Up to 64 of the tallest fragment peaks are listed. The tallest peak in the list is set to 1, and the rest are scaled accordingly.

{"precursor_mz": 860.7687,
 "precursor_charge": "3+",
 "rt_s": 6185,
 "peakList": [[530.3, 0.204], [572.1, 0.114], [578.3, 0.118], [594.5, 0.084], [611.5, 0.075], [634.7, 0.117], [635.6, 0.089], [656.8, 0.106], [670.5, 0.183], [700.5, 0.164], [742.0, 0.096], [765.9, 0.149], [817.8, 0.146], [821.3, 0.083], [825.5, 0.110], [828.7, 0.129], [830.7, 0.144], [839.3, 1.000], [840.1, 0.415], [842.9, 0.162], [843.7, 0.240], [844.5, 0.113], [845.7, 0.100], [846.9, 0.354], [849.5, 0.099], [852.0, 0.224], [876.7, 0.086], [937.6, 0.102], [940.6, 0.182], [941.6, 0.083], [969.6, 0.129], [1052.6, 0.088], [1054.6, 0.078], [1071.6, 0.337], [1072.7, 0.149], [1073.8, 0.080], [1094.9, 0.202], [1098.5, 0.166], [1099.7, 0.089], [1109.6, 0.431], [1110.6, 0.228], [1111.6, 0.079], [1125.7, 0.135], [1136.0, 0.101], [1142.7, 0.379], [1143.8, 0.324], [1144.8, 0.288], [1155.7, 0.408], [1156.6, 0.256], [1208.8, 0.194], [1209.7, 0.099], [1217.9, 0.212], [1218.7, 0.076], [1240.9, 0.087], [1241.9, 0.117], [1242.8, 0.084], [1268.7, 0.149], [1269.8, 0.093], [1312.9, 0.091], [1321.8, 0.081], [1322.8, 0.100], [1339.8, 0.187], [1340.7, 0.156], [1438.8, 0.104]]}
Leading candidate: [Carbamyl]-LEYRGYDSAGIAVANEQGIHVFK 65%
Neutral mass: 2579.284 Da
Peaks accounted for:
530.3  y4+
572.1  y10++
656.8  y12++
670.5  b12++
700.5  y6+
742.0  y14++
821.3  y16++
825.5  b6+
828.7  y7+
940.6  b7+ or y8-NH3+
969.6  b18++
1054.6  y9-NH3+
1071.6  y9+
1072.7  y9+ isotope
1094.9  b20++
1098.5  b9+
1142.7  y10+
1143.8  y10+ isotope
1155.7  b10+
1156.6  b10+ isotope
1208.8  b22-H2O++
1217.9  b22++
1241.9  y11+
1242.8  y11+ isotope
1268.7  b11+
1269.8  b11+ isotope
1312.9  y12+
1339.8  b12+
1340.7  b12+ isotope
1438.8  b13+

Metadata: The biological source of the sample is Bacillus subtilis subsp. subtilis str. 168. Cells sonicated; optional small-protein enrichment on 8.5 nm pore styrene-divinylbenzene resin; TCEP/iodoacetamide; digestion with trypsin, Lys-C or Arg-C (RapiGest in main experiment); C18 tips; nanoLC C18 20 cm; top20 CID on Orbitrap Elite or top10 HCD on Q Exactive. Sample details: strain: 168 trp+; material: cells; extract: Lys-C digest; method: LTQ Orbitrap Elite, CID. The protease here was trypsin. The fragments were produced by CID. The fragment scans are low resolution (about ±0.5 m/z).